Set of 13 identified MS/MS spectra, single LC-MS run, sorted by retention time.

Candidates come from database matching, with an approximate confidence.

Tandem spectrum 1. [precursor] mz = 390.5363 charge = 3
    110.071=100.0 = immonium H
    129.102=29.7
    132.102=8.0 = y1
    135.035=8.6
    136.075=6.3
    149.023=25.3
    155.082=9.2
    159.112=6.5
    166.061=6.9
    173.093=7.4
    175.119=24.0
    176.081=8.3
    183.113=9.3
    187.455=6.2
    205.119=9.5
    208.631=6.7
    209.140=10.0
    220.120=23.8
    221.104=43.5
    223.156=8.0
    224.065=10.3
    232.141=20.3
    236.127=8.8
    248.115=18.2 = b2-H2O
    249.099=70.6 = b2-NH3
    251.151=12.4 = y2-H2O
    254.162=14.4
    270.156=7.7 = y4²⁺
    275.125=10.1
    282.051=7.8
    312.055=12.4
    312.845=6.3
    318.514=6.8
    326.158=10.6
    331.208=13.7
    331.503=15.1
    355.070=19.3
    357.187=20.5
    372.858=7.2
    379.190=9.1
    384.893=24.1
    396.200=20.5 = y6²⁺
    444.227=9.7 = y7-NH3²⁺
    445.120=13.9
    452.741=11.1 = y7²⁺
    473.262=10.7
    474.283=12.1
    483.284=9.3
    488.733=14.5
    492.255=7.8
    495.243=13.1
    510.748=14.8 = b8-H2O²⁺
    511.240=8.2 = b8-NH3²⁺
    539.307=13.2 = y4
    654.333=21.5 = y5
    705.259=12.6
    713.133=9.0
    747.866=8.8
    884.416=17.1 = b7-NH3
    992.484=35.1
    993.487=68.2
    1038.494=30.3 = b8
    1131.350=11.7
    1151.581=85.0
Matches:
1. QHLHDRNHL (confident)
PTMs: none
Calculated mass: 1168.5850 Da
Precursor mass error: +1.8 ppm
Bond coverage: 5 of 8
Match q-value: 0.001
Protein's organism: Homo sapiens
Order taken from the database: Q1-H2, R6-H8

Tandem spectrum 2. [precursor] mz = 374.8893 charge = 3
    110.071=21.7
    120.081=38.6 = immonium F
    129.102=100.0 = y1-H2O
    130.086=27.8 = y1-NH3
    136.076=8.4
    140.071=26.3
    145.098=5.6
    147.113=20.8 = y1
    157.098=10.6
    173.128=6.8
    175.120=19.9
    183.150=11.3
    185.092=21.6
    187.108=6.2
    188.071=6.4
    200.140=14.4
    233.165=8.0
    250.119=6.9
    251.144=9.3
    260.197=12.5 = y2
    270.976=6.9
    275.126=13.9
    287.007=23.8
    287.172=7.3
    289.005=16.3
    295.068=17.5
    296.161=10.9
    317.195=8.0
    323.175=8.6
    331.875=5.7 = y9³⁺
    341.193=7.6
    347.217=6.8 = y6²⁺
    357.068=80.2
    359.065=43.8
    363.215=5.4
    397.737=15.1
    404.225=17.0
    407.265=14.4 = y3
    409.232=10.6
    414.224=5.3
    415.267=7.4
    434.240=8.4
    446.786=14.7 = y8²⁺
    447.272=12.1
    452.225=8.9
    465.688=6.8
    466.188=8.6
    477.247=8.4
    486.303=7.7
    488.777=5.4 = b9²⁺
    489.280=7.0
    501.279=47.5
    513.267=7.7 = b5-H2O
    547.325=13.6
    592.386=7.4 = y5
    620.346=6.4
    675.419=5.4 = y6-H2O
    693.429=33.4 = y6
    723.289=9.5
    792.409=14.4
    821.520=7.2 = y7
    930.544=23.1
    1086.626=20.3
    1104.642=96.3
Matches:
1. ETAKTGKFLK (confident)
PTMs: none
Calculated mass: 1121.6445 Da
Precursor mass error: +1.4 ppm
Bond coverage: 8 of 9
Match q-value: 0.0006
Protein's organism: Homo sapiens
Order taken from the database: G6-K7

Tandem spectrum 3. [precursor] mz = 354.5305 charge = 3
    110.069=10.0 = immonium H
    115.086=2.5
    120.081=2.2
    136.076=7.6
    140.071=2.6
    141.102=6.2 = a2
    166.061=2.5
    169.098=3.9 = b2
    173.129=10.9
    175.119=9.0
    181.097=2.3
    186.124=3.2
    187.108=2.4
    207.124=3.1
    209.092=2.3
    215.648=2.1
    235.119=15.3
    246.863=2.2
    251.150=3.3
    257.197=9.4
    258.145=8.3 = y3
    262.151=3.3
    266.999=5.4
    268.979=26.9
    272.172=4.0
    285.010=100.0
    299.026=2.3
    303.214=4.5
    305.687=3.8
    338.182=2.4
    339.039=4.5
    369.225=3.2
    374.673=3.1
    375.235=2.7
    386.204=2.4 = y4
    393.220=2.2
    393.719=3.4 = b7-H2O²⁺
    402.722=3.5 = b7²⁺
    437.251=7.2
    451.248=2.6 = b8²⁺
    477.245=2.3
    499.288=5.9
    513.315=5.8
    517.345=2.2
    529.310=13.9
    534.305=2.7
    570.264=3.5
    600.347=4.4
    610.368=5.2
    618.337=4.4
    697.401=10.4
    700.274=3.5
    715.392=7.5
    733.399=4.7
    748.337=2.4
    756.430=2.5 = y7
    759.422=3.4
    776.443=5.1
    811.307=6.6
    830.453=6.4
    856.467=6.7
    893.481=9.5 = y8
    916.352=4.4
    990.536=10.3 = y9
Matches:
1. APHLEKQPAA (fairly confident)
2. SLGAGYRLGPA (doubtful)
More than one peptide fits the precursor and some of the fragments.
PTMs: none
Calculated mass: 1060.5665 Da
Precursor mass error: +2.9 ppm
Bond coverage: 6 of 9
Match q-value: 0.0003
Protein's organism: Homo sapiens
Order taken from the database: L4-K6

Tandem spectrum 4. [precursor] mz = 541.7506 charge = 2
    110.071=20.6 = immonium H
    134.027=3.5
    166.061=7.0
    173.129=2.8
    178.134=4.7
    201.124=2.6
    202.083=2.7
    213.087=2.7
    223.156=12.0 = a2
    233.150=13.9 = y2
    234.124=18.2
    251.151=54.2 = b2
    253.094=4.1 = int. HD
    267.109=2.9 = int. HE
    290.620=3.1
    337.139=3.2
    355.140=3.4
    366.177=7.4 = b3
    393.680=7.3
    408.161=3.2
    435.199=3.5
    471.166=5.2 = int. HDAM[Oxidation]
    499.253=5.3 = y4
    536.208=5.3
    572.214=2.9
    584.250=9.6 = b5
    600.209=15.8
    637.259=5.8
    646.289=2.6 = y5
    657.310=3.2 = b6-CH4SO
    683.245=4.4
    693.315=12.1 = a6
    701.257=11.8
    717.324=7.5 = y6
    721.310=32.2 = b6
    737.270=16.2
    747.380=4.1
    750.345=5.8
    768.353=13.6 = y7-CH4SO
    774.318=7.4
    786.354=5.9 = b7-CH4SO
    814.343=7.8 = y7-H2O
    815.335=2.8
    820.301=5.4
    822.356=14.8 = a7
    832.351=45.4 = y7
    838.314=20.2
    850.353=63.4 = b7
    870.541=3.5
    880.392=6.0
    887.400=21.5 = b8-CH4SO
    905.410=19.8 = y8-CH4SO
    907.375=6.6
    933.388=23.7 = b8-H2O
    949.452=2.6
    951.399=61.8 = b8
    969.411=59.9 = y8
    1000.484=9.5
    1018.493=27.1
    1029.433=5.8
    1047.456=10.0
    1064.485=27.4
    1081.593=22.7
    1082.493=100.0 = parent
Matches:
1. LHDAM[Oxidation]HETL (confident)
PTMs: oxidation on M5
Calculated mass: 1081.4862 Da
Precursor mass error: +0.4 ppm
Bond coverage: 8 of 8
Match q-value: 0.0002
Protein's organism: Homo sapiens
Order taken from the database: none

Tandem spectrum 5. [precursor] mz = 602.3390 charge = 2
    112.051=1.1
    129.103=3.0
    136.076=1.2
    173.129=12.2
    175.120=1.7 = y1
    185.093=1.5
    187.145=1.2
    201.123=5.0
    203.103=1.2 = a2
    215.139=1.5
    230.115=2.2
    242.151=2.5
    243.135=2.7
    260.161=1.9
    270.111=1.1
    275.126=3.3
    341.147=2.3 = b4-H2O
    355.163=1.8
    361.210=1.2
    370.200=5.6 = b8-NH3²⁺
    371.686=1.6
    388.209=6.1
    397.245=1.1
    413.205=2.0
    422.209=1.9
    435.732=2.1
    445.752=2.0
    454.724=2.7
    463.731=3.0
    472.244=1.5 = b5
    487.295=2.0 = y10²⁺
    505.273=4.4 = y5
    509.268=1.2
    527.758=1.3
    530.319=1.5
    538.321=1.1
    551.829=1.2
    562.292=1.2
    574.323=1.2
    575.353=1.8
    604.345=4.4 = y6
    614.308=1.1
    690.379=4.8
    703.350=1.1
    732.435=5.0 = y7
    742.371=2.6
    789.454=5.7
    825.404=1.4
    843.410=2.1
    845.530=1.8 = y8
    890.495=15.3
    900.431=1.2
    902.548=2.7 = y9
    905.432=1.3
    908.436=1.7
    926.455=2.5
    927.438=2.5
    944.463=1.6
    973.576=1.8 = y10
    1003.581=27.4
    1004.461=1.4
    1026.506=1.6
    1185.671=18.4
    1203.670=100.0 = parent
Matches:
1. ETAGLKVGVSSR (fairly confident)
PTMs: none
Calculated mass: 1202.6619 Da
Precursor mass error: +1.3 ppm
Bond coverage: 7 of 11
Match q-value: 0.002
Protein's organism: Homo sapiens
Order taken from the database: E1-T2, G8-S11

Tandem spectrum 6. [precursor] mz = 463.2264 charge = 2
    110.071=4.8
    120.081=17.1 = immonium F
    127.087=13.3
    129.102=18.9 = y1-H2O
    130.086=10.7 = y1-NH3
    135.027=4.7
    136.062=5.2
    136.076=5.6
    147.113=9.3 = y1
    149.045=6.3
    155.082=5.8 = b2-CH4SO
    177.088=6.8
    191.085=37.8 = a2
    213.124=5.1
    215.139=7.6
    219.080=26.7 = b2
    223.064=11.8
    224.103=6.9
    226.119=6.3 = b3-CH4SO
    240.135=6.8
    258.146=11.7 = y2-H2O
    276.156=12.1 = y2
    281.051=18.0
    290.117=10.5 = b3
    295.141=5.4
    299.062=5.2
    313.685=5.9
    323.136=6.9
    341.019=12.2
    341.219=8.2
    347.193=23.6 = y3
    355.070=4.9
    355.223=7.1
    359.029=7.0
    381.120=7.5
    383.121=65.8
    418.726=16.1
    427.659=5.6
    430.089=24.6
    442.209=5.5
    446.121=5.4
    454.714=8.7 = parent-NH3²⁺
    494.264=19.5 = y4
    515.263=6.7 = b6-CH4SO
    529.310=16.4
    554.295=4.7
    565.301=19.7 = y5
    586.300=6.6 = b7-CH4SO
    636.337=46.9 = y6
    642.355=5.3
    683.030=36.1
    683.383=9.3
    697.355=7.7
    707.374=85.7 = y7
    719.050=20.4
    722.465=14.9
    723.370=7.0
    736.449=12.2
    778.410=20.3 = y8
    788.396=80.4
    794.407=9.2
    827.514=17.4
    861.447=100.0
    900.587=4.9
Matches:
1. M[Oxidation]AAAAFAEK (confident)
PTMs: oxidation on M1
Calculated mass: 924.4375 Da
Precursor mass error: +0.8 ppm
Bond coverage: 8 of 8
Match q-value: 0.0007
Protein's organism: Homo sapiens
Order taken from the database: none

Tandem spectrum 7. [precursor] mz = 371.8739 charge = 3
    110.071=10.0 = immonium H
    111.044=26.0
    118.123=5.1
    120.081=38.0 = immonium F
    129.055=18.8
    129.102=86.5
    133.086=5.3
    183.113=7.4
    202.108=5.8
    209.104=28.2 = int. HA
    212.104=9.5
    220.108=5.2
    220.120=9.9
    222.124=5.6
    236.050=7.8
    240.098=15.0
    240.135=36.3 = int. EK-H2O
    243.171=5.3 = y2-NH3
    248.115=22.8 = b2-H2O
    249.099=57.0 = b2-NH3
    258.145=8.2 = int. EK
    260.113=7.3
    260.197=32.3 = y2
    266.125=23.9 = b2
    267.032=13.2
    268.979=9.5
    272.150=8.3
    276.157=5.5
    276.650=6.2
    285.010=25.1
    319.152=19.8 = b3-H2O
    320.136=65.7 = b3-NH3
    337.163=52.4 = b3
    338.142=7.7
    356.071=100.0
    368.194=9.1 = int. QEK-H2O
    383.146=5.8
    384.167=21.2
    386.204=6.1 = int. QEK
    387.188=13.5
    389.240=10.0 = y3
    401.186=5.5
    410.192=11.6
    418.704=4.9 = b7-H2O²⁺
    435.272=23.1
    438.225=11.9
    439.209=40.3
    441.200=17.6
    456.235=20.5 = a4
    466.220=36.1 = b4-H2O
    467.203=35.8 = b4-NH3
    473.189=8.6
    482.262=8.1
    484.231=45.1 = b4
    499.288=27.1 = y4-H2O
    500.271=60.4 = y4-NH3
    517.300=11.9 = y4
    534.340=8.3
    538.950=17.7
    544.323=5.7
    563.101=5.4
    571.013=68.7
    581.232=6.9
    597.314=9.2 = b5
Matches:
1. QHAFIQEKI (confident)
PTMs: none
Calculated mass: 1112.5978 Da
Precursor mass error: +1.8 ppm
Bond coverage: 6 of 8
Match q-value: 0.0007
Protein's organism: Homo sapiens
Order taken from the database: Q1-H2, K8-I9

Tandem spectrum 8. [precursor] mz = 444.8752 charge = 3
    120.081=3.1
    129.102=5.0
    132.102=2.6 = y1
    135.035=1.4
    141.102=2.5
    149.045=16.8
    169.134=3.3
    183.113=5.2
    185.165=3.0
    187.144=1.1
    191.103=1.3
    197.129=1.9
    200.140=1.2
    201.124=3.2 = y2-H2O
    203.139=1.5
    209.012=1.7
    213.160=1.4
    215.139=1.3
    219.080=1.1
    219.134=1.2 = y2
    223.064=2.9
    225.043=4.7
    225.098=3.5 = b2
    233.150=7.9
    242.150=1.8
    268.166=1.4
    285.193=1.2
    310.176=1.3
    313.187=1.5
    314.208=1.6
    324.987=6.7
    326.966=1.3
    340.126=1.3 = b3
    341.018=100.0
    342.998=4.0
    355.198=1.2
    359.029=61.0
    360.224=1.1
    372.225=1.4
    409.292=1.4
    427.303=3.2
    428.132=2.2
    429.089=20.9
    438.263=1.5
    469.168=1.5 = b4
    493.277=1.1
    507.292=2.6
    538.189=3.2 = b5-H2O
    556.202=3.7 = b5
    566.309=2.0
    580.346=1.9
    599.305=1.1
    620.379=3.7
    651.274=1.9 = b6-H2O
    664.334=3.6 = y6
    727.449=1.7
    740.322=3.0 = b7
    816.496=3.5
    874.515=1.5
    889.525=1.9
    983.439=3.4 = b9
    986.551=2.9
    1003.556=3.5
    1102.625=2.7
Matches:
1. SHDESIAKDMSL (fairly confident)
PTMs: none
Calculated mass: 1331.6027 Da
Precursor mass error: +0.8 ppm
Bond coverage: 9 of 11
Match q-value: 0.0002
Protein's organism: Homo sapiens
Order taken from the database: S1-H2, K8-D9
Likely co-fragmented peptide: APVLFAKAA, charge 2, m/z 444.27; its peaks: 268.166 [b3]; 360.224 [y4]; 507.292 [y5]; 620.379 [y6]; 727.449 [b7]; 816.496 [y8]

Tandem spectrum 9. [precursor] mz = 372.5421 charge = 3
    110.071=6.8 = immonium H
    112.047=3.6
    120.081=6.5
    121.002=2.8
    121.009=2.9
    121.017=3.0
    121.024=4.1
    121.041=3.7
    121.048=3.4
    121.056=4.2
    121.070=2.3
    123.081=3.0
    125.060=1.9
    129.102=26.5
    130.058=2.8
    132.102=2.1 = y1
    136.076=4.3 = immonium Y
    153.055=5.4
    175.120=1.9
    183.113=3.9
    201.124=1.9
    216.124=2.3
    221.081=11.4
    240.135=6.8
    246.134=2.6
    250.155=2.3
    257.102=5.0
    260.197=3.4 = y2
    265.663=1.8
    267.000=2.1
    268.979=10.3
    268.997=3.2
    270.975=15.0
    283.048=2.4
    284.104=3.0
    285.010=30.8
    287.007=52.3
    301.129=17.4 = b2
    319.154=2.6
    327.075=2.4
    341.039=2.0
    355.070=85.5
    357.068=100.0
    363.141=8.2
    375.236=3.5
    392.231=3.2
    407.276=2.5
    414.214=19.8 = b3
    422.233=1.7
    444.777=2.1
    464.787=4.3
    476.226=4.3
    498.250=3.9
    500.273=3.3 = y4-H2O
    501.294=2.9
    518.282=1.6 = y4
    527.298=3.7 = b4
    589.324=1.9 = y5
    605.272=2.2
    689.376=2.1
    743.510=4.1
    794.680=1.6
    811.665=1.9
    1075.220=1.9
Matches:
1. YHLLAEEKL (fairly confident)
PTMs: none
Calculated mass: 1114.6023 Da
Precursor mass error: +2.0 ppm
Bond coverage: 6 of 8
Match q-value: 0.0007
Protein's organism: Homo sapiens
Order taken from the database: Y1-H2

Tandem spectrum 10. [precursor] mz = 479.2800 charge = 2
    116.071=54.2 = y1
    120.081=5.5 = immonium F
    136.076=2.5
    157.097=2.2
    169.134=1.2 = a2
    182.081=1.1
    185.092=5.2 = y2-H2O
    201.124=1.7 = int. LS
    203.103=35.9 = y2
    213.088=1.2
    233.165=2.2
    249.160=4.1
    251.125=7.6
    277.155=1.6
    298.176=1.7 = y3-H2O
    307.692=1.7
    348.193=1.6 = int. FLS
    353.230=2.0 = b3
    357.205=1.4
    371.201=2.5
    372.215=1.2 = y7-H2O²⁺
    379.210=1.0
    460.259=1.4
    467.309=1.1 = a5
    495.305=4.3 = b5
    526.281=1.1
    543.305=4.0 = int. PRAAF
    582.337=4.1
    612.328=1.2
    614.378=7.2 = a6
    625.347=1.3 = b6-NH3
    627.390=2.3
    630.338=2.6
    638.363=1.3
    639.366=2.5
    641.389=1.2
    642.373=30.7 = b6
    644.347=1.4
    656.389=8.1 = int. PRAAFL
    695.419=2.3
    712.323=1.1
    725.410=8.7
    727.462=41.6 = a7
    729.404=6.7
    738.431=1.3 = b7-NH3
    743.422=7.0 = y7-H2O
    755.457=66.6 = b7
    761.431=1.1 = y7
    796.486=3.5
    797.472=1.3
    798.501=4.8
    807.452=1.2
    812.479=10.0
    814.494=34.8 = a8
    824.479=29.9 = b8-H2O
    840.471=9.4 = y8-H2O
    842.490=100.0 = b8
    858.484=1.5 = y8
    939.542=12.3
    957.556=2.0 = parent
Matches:
1. VPRAAFLSP (confident)
PTMs: none
Calculated mass: 956.5444 Da
Precursor mass error: +1.1 ppm
Bond coverage: 7 of 8
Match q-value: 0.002
Protein's organism: Homo sapiens
Order taken from the database: none

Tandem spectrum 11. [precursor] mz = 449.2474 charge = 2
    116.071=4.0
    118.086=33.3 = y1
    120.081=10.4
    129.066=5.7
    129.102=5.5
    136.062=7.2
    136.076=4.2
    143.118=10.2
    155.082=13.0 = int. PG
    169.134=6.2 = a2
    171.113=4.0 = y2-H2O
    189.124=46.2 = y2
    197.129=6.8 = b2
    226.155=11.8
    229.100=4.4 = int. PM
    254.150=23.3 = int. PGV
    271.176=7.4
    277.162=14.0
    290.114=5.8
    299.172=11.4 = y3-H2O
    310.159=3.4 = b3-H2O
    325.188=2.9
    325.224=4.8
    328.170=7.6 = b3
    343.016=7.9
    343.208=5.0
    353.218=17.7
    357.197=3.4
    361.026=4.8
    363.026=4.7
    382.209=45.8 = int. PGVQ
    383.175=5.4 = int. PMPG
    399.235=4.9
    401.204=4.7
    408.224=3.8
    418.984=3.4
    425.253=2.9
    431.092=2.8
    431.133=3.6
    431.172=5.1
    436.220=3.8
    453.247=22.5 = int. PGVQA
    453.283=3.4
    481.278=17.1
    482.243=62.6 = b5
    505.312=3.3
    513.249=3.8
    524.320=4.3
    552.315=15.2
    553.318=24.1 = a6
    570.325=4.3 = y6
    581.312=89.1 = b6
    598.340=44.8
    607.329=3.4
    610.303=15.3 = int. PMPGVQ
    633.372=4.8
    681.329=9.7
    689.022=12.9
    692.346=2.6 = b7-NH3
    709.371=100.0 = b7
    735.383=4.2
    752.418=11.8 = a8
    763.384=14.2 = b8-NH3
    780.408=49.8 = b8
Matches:
1. VPMPGVQAV (confident)
PTMs: none
Calculated mass: 896.4790 Da
Precursor mass error: +1.4 ppm
Bond coverage: 6 of 8
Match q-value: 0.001
Protein's organism: Homo sapiens
Order taken from the database: V1-P2, P4-G5

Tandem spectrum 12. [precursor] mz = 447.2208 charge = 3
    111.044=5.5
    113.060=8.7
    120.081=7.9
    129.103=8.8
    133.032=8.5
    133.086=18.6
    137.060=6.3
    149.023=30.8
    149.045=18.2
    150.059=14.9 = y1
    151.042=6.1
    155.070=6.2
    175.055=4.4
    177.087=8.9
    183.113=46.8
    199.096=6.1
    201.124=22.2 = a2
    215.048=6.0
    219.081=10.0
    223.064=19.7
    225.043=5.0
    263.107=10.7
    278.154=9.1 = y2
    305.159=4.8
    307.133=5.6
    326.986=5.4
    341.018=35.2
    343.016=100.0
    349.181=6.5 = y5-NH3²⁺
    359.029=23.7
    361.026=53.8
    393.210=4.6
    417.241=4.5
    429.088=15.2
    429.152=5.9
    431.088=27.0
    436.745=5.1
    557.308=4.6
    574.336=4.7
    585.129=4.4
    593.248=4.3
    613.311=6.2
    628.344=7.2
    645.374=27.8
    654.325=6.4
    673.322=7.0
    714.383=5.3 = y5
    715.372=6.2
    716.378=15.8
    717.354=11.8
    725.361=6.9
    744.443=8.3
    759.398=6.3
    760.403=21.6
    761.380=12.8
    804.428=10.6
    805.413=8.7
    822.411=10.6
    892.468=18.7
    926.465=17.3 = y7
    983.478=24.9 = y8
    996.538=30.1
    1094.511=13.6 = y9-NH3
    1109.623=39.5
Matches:
1. EVQGPDWHLKM (fairly confident)
PTMs: none
Calculated mass: 1338.6391 Da
Precursor mass error: +1.1 ppm
Bond coverage: 5 of 10
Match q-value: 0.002
Protein's organism: Homo sapiens
Order taken from the database: E1-Q3, P5-D6, W7-L9

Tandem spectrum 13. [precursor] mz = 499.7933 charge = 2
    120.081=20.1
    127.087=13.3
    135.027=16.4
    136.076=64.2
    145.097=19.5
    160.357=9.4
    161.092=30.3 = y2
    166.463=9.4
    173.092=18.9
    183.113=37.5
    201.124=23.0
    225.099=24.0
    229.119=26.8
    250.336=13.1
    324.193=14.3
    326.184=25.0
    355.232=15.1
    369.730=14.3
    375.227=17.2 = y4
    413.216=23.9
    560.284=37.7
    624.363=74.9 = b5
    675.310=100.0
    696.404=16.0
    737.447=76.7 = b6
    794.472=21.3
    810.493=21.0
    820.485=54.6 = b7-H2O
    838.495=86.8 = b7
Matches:
1. APRWLLTAA (fairly confident)
PTMs: none
Calculated mass: 997.5709 Da
Precursor mass error: +1.1 ppm
Bond coverage: 3 of 8
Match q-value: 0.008
Protein's organism: Homo sapiens
Order taken from the database: A1-L5

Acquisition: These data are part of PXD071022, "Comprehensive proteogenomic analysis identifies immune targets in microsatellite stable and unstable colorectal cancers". This one is from Homo sapiens. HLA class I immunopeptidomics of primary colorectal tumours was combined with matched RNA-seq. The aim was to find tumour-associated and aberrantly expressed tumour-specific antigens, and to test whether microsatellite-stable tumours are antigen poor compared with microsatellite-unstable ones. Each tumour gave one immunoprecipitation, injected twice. Conditions of this sample: material: primary tumor tissue (colon); clinical group: colorectal adenocarcinoma; extract: HLA class I peptides (W6/32 immunoprecipitation). Data were acquired on peptides that had not been treated with a protease. Measured on Orbitrap Ascend.